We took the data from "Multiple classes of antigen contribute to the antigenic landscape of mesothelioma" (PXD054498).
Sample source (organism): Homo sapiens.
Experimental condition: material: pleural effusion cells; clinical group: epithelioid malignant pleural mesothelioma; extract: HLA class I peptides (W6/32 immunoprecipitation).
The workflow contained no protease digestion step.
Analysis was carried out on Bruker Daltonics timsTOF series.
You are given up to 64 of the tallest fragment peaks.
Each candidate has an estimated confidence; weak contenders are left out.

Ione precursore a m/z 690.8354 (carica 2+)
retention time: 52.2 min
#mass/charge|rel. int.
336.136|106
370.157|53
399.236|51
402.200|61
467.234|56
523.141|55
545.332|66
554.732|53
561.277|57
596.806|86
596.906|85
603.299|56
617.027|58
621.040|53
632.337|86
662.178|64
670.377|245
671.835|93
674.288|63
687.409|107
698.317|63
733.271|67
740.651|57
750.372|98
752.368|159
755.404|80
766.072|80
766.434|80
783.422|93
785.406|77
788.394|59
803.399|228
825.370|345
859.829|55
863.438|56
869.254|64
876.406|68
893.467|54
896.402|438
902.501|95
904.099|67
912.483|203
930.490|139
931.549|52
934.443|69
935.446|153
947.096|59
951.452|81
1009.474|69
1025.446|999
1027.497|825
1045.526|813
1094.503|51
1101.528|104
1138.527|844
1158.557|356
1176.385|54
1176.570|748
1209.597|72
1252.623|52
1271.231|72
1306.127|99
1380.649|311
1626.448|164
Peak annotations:
  336.136 y2
  783.422 b7
  825.370 y6
  896.402 y7
  902.501 a8
  912.483 b8-H2O
  930.490 b8
  1025.446 y8
  1045.526 b9
  1138.527 y9
  1158.557 b10-H2O
  1176.570 b10
  1380.649 parent
Ranking:
1. ELIEARAFDMW: 0.99
PTMs: none
Error: +1.4 ppm
Backbone bonds with an ion: 8 of 10
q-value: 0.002
Source protein: Protein FAM3A (FAM3A, P98173)
Residues: 116-126
Order not fixed by the main ion series: E1-L2, R6-A7